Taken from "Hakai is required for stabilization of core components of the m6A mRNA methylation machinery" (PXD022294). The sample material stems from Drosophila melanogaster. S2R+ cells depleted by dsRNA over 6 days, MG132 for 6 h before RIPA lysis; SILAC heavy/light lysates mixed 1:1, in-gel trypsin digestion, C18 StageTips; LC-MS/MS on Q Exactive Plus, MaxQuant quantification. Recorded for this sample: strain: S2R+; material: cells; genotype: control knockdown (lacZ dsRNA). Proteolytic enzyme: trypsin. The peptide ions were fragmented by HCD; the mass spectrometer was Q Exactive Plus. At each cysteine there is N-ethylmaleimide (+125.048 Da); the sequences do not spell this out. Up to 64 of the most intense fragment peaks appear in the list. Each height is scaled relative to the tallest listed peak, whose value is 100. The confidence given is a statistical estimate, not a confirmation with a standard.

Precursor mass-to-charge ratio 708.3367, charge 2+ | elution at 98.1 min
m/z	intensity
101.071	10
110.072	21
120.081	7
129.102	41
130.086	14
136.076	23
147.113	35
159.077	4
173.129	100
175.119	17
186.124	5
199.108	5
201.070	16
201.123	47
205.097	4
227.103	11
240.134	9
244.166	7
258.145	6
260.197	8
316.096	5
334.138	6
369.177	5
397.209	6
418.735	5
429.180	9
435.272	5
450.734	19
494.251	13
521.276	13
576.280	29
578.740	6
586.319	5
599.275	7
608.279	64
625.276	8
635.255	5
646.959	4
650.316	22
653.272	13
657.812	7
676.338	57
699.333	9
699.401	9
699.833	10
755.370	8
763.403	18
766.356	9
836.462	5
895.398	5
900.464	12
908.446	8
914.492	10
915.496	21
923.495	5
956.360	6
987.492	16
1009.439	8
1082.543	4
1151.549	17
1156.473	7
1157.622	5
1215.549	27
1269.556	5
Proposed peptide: TVCSHIENM(+15.99)IK
Confidence: secure, 99%
Theoretical neutral mass: 1414.6585 Da
Precursor mass error: +0.3 ppm
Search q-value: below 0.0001
Source protein: Large ribosomal subunit protein uL6 (RpL9, P50882)
Observed mass: 1414.659 Da
Annotation: 173.13 -> a(2), 608.28 -> y(9)²⁺, 676.34 -> parent-CH4SO²⁺, 201.12 -> b(2), 129.10 -> y(1)-H2O, 147.11 -> y(1), 576.28 -> y(9)-CH4SO²⁺, 1215.55 -> y(9), 650.32 -> y(5), 110.07 -> immonium H, 450.73 -> y(7)²⁺, 763.40 -> y(6), 1151.55 -> y(9)-CH4SO, 987.49 -> y(8), 130.09 -> y(1)-NH3, 494.25 -> y(8)²⁺, 521.28 -> y(4), 653.27 -> b(5), 900.46 -> y(7), 699.83 -> parent-H2O²⁺ 13C, 429.18 -> b(3), 699.40 -> y(6)-CH4SO, 699.33 -> parent-H2O²⁺, 766.36 -> b(6), 625.28 -> a(5), 260.20 -> y(2), 1009.44 -> b(8), 657.81 -> y(10)²⁺, 599.28 -> y(9)-H2O²⁺, 1156.47 -> b(9), 578.74 -> b(9)²⁺, 635.26 -> b(5)-H2O, 836.46 -> y(7)-CH4SO, 1269.56 -> b(10), 316.10 -> internal CS, 586.32 -> y(5)-CH4SO, 923.50 -> y(8)-CH4SO, 418.74 -> y(7)-CH4SO²⁺, 895.40 -> b(7)